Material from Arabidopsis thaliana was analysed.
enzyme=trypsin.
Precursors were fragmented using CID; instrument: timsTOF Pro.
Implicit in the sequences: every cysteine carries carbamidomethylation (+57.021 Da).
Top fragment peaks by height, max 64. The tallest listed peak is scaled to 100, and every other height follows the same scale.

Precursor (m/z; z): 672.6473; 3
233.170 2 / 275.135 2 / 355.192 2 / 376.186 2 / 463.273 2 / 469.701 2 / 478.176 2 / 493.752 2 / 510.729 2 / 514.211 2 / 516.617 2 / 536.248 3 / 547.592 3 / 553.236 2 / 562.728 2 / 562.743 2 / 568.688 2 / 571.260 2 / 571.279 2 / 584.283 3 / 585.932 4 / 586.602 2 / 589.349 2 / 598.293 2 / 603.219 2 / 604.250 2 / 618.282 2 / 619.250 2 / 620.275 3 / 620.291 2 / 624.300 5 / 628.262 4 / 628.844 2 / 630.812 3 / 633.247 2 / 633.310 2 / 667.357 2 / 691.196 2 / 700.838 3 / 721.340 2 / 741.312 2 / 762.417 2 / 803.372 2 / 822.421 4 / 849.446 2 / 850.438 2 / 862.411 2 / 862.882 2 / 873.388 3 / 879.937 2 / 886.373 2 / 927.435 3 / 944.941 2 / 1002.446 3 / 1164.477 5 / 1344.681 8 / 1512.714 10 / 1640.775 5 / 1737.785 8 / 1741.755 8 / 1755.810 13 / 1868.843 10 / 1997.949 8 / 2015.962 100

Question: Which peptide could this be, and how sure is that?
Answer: FIDQDHHHHSSSSPEKK
Chance of being right: 99%

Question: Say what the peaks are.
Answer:
233.17,a2
376.19,b3
493.75,y9++
547.59,y14+++
619.25,b10-NH3++
630.81,y11++
762.42,y7
849.45,y8
862.88,b15-NH3++
1512.71,y13
1640.78,y14
1737.79,y15-H2O
1741.76,b15
1755.81,y15
1868.84,y16
2015.96,precursor